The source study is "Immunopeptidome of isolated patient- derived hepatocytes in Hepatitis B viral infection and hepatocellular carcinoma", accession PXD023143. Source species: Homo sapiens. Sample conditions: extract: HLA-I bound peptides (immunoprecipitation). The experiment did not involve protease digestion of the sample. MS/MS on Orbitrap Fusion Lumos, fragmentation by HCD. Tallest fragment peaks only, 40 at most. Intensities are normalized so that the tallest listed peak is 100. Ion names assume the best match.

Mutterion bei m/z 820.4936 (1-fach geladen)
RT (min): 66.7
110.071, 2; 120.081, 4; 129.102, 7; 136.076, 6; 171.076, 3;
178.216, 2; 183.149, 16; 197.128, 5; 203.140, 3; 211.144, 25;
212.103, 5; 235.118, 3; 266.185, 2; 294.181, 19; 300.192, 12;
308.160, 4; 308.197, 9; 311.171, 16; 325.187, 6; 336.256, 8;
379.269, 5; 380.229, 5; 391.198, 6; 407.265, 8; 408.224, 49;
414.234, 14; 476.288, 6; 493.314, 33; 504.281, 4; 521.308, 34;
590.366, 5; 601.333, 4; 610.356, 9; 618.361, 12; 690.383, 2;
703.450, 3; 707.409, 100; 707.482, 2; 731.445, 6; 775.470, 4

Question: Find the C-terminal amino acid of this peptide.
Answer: A, that is, alanine.

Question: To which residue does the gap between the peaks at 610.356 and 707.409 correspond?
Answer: The gap is 97.053, which matches proline (P), residue mass 97.053.

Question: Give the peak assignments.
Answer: 183.149 -> a2; 197.128 -> int PV; 203.140 -> y2; 211.144 -> b2; 212.103 -> int NP; 294.181 -> int PPV; 300.192 -> y3; 308.197 -> b3; 311.171 -> int PVN; 325.187 -> int NPL; 379.269 -> a4; 407.265 -> b4; 408.224 -> int PPVN; 414.234 -> y4; 493.314 -> a5; 504.281 -> b5-NH3; 521.308 -> b5; 590.366 -> a6; 601.333 -> b6-NH3; 610.356 -> y6; 618.361 -> b6; 690.383 -> y7-NH3; 703.450 -> a7; 707.409 -> y7; 731.445 -> b7

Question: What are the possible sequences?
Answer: IPPVNPLA [99%]

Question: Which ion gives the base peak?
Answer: Peak m/z 707.409 -> y7: the last 7 residues (PPVNPLA), charge 1+.

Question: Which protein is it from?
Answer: Proline-rich protein 13 (PRR13, Q9NZ81), residues 88 to 95.